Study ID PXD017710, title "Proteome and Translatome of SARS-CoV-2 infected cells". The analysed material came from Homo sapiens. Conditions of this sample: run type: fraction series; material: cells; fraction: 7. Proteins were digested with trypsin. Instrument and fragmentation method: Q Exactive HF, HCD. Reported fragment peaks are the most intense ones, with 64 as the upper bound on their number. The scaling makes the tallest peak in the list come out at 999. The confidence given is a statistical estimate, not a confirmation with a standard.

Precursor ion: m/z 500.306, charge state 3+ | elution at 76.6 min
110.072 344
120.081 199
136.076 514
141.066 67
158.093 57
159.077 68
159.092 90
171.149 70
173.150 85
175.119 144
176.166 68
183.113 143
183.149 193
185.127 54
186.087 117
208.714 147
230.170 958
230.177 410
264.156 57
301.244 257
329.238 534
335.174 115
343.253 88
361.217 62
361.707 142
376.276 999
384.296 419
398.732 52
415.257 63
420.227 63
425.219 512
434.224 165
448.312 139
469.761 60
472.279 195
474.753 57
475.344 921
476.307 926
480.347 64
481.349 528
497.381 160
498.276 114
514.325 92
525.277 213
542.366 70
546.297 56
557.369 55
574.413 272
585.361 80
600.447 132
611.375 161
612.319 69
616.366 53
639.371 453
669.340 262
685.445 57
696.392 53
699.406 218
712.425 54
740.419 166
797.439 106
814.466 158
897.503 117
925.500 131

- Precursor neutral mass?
  1497.896 Da, where the mass equals 3 times (m/z − 1.00728).

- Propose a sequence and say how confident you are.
  [TMT6plex]-VFYTGQVVK[TMT6plex]
Probability: 0.99
Next best: none

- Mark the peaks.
  376.276,y1
230.170,intact tag
476.307,b2
475.344,y2
329.238,b1
136.076,imm Y
639.371,b3
574.413,y3
301.244,a1
120.081,imm F
740.419,b4
611.375,a3
448.312,a2
925.500,b6
186.087,internal GQ
897.503,a6
797.439,b5
159.077,internal TG
141.066,internal TG-H2O
158.093,internal GQ-CO
685.445,y4-NH3
712.425,a4

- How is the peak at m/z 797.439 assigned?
  The signal at m/z 797.439 is annotated b5: the first 5 residues (VFYTG), charge 1+.

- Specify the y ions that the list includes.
  y1, y2 and y3.